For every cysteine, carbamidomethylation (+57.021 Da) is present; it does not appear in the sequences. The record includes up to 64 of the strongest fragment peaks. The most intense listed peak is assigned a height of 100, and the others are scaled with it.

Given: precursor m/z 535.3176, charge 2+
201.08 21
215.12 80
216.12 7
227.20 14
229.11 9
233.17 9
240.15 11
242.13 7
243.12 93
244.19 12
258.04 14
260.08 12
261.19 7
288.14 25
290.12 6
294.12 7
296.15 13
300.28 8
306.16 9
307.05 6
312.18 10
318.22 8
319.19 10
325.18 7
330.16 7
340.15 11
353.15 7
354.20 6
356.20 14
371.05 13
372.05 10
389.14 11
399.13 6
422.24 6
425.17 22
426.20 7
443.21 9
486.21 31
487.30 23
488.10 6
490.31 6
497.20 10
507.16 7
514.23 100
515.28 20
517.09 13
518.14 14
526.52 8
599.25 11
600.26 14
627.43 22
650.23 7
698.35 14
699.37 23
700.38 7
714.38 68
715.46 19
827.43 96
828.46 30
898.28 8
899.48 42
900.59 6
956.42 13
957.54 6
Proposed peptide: LELSIPELR (very high)
Mods: none | Elemental formula: C48H84N12O15 | Error: +2.6 ppm | Intensity explained: 55% | Protein: Transcription factor FapR (fapR, O34835) | Position in protein: 43-51 | Neutral mass: 1068.621 Da | Order taken from the database: P6-E7, L8-R9
Fragment annotation:
201.08 21 unknown
215.12 80 a2
216.12 7 unknown
227.20 14 unknown
229.11 9 unknown
233.17 9 unknown
240.15 11 unknown
242.13 7 unknown
243.12 93 b2
244.19 12 unknown
258.04 14 unknown
260.08 12 unknown
261.19 7 unknown
288.14 25 y2
290.12 6 unknown
294.12 7 unknown
296.15 13 unknown
300.28 8 unknown
306.16 9 unknown
307.05 6 unknown
312.18 10 unknown
318.22 8 unknown
319.19 10 unknown
325.18 7 unknown
330.16 7 unknown
340.15 11 unknown
353.15 7 unknown
354.20 6 unknown
356.20 14 b3
371.05 13 unknown
372.05 10 unknown
389.14 11 unknown
399.13 6 y3-H2O
422.24 6 unknown
425.17 22 b4-H2O
426.20 7 unknown
443.21 9 b4
486.21 31 unknown
487.30 23 unknown
488.10 6 unknown
490.31 6 unknown
497.20 10 y4-NH3
507.16 7 unknown
514.23 100 y4
515.28 20 y4 M+1
517.09 13 unknown
518.14 14 unknown
526.52 8 unknown
599.25 11 unknown
600.26 14 unknown
627.43 22 y5
650.23 7 unknown
698.35 14 unknown
699.37 23 unknown
700.38 7 unknown
714.38 68 y6
715.46 19 y6 M+1
827.43 96 y7
828.46 30 y7 M+1
898.28 8 unknown
899.48 42 unknown
900.59 6 unknown
956.42 13 y8
957.54 6 y8 M+1

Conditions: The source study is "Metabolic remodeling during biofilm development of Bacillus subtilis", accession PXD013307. The biological source of the sample is Bacillus subtilis subsp. subtilis NCIB 3610 = ATCC 6051 = DSM 10. The sample: strain: NCIB 3610; material: pellicle biofilm cells; time: 32 h. The proteins had been digested by trypsin. Spectra were acquired by HCD fragmentation. Fragment tolerance: 0.5 m/z.